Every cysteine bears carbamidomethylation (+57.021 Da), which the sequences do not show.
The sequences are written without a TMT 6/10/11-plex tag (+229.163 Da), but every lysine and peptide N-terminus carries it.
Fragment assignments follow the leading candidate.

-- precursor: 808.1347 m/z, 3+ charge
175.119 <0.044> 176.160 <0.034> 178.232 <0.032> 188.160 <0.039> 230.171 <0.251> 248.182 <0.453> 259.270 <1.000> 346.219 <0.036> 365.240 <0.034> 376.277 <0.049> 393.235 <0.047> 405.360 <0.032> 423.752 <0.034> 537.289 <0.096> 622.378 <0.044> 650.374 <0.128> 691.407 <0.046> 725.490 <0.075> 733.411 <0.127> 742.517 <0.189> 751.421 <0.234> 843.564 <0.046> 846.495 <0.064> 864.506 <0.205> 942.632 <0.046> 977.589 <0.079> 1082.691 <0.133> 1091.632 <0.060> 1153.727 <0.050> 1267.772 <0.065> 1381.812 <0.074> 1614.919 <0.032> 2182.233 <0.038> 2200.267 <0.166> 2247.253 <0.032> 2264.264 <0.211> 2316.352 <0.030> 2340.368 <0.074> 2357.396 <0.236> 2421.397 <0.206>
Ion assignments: 175.119: y1+ | 742.517: y4+ | 843.564: y5+ | 942.632: y6+ | 393.235: b1+ | 537.289: b3+ | 650.374: b4+ | 751.421: b5+ | 864.506: b6+ | 977.589: b7+ | 1091.632: b8+ | 725.490: y4-NH3+ | 1082.691: y8-CH4SO+ | 1153.727: y9-CH4SO+ | 1267.772: y10-CH4SO+ | 1381.812: y11-CH4SO+ | 733.411: b5-H2O+ | 846.495: b6-H2O+ | 365.240: a1+ | 622.378: a4+ | 230.171: cleaved tag
Candidate sequences:
  YSGITLINNAGM[Oxidation]VTPIKR (high, 99%)
Modifications: oxidation on M12
Precursor error: +0.1 ppm
Bond coverage: 11 of 17
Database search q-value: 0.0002
Species: Bacillus subtilis
Precursor neutral mass: 2421.382 Da
Stretches of unproven order: S2-G3, N9-M12, P15-K17

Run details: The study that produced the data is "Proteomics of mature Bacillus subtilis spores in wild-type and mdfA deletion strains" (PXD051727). Biological source: Bacillus subtilis PY79. Sample conditions: strain: PY79; material: mature spores; extract: high pH reversed-phase peptide fraction; fraction: 8. Digest: trypsin. The instrument was Orbitrap Fusion.